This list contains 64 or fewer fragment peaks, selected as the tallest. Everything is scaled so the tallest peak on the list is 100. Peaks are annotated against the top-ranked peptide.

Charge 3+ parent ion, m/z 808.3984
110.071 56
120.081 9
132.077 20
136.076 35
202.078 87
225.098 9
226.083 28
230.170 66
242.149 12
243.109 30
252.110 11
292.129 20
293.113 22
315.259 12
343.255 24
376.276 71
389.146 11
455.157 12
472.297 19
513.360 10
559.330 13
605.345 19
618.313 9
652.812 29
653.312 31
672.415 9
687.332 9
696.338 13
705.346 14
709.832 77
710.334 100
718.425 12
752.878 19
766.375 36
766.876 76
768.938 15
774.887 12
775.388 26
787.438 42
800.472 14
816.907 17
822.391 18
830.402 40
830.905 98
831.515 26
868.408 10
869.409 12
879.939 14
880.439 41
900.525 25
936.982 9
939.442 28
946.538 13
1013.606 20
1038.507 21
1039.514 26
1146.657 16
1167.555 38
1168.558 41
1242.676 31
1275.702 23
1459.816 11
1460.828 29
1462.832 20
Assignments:
618.313	b3 +[+229.1629]-EC[+57.0215]V
705.346	b4 +S
868.408	b5 +Y
939.442	b6 +A
1038.507	b7 +V
1167.555	b8 +E
652.812	b9^2 +H
709.832	b10^2 +N
766.375	b11^2 +L
830.402	b12^2 +Q
879.939	b13^2 +V
292.129	y2-H2O
293.113	y2-NH3
687.332	b4-H2O
110.071	imm(H)
136.076	imm(Y)
230.170	cleaved tag
653.312	b9^2+i
710.334	b10^2+i
1039.514	b7+i
1168.558	b8+i
Leading candidate: [+229.1629]-EC[+57.0215]VSYAVEHNLQVIQNQY (almost certain, 99%)
Modifications: a TMT 6/10/11-plex tag on the N-terminus and carbamidomethylation on C2; Elemental formula: C103[13C]4H164N27[15N]O34S; Precursor mass error: -2.3 ppm; Cleavages seen: 11 of 17; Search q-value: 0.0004; Measured neutral mass: 2422.173 Da

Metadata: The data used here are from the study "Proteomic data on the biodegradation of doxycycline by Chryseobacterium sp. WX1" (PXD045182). Biological source: Chryseobacterium sp. P567. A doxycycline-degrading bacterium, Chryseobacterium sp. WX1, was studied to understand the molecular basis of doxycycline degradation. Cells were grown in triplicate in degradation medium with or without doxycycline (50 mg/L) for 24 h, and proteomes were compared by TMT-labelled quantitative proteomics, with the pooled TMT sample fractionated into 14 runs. Conditions of this sample: strain: WX1; material: cells; time: 24 h; medium: doxycycline degradation medium. Proteolysis: trypsin. Instrument: Orbitrap Exploris 480 (fragmentation by HCD).